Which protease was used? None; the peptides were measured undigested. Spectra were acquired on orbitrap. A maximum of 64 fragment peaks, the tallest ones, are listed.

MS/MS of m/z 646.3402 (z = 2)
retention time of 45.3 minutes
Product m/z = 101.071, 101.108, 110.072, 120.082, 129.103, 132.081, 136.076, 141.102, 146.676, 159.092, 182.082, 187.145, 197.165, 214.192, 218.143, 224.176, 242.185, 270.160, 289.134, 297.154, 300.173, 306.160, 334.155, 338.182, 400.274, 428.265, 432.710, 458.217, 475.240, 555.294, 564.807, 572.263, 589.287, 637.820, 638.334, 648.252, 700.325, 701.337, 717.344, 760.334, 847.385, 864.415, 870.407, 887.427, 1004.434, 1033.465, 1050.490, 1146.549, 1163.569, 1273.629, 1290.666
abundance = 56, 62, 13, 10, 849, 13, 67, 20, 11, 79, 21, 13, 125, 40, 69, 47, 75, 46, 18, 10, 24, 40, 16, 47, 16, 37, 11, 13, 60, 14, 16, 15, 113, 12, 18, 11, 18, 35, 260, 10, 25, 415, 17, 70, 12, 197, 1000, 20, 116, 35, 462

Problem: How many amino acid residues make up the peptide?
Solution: Peptide length = 9 residues.

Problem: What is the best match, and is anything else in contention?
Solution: KIWFQNHRY (0.99)

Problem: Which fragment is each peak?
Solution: 101.07 [imm(Q)] | 101.11 [a1] | 110.07 [imm(H)] | 120.08 [imm(F)] | 136.08 [imm(Y)] | 159.09 [imm(W)] | 182.08 [y1] | 214.19 [a2] | 224.18 [b2-H2O] | 242.19 [b2] | 300.17 [IW internal] | 306.16 [WF-CO internal] | 334.16 [WF internal] | 338.18 [y2] | 400.27 [a3] | 428.27 [b3] | 432.71 [y6++] | 458.22 [y3-NH3] | 475.24 [y3] | 572.26 [y4-NH3] | 589.29 [y4] | 637.82 [parent-NH3++] | 700.33 [y5-NH3] | 717.34 [y5] | 847.39 [y6-NH3] | 864.42 [y6] | 1033.47 [y7-NH3] | 1050.49 [y7] | 1146.55 [y8-NH3] | 1163.57 [y8]

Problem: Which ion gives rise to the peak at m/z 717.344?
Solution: Ion y5 is the peak at m/z 717.344: the last 5 residues (QNHRY), charge 1+.

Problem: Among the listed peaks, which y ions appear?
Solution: y1, y2, y3, y4, y5, y6, y7 and y8.

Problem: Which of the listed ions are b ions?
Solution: b2 and b3.